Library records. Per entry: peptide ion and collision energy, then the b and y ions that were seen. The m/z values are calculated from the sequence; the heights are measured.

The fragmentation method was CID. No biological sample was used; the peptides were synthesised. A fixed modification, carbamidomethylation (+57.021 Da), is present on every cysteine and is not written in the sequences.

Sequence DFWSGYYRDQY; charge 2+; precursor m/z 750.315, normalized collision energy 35
263.103 7 b2
310.140 3 y2
425.167 7 y3
449.182 26 b3
454.201 2 y6(2+)
482.712 2 y7(2+)
536.214 25 b4
538.235 2 b8(2+)
581.268 44 y4
593.235 8 b5
595.749 6 b9(2+)
619.267 100 y9(2+)
659.778 80 b10(2+)
692.801 4 y10(2+)
744.331 26 y5
756.299 10 b6
907.394 24 y6
919.362 18 b7
964.416 58 y7
1051.448 64 y8
1075.463 27 b8
1190.490 9 b9
1237.527 10 y9
1318.549 9 b10

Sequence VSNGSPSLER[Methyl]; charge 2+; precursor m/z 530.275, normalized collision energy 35
187.108 4 b2
189.135 2 y1
301.151 3 b3
308.177 2 y5(2+)
318.177 3 y2
358.172 5 b4
431.261 2 y3
437.225 19 y8(2+)
445.204 14 b5
480.741 17 y9(2+)
518.293 4 y4
615.346 100 y5
702.378 15 y6
742.373 1 b8
759.400 19 y7
871.416 2 b9
873.442 19 y8
960.474 4 y9

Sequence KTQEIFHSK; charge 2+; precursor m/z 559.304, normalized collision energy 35
230.150 22 b2
234.145 22 y2
244.129 16 b4(2+)
259.640 6 y4(2+)
300.671 3 b5(2+)
316.182 6 y5(2+)
358.208 9 b3
371.204 19 y3
374.205 9 b6(2+)
380.703 9 y6(2+)
442.735 19 b7(2+)
444.732 28 y7(2+)
486.251 88 b8(2+)
487.251 25 b4
495.256 100 y8(2+)
518.272 50 y4
600.335 34 b5
631.356 25 y5
747.404 12 b6
760.399 19 y6
884.462 31 b7
888.457 22 y7
971.495 59 b8
989.505 94 y8

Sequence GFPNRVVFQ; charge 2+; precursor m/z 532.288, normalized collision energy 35
205.097 2 b2
294.145 19 y2
393.213 3 y3
430.243 100 y7(2+)
459.253 4 b8(2+)
492.282 3 y4
503.777 14 y8(2+)
671.362 4 b6
770.431 24 b7
859.478 8 y7
917.499 11 b8